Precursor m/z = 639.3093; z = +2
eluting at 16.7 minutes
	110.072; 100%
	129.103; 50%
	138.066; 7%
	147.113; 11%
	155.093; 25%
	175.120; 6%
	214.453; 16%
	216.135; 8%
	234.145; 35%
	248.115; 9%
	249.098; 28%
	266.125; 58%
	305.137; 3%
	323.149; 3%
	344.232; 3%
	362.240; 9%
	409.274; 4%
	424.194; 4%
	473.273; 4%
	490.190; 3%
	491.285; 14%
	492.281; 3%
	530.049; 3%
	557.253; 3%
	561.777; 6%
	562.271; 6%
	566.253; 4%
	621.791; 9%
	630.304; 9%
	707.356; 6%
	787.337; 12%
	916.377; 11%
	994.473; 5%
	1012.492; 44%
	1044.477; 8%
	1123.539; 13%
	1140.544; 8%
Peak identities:
147.113: y1
234.145: y2
362.240: y3
491.285: y4
707.356: y6
1012.492: y9
1140.544: y10
266.125: b2
323.149: b3
424.194: b4
787.337: b7
916.377: b8
1044.477: b9
566.253: b10^2
129.103: y1-H2O
216.135: y2-H2O
344.232: y3-H2O
473.273: y4-H2O
994.473: y9-H2O
1123.539: y10-NH3
561.777: y10-H2O^2
562.271: y10-NH3^2
248.115: b2-H2O
249.098: b2-NH3
305.137: b3-H2O
557.253: b10-H2O^2
630.304: parent-H2O^2
110.072: immonium H
Hits:
1. HQGTFTDEKSK | very high
PTMs: none | Molecular formula: C54H84N16O20 | Calculated mass: 1276.6048 Da | Error: -0.6 ppm | Explained intensity: 86% | Protein: SWI/SNF complex subunit SMARCC1 (Smarcc1, P97496) | Protein positions: 190-200 | Taxon: Mus musculus | Measured neutral mass: 1276.604 Da | Order not shown by the fragments: T6-D7

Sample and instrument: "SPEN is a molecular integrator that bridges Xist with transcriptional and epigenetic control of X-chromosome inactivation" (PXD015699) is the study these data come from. The sample material stems from Mus musculus. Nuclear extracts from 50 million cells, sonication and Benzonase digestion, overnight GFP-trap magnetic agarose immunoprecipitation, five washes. Sample details: material: nuclear extract; extract: GFP-trap immunoprecipitate. Digested with trypsin. Peptides were fragmented with HCD and the spectra were recorded on Q Exactive HF-X.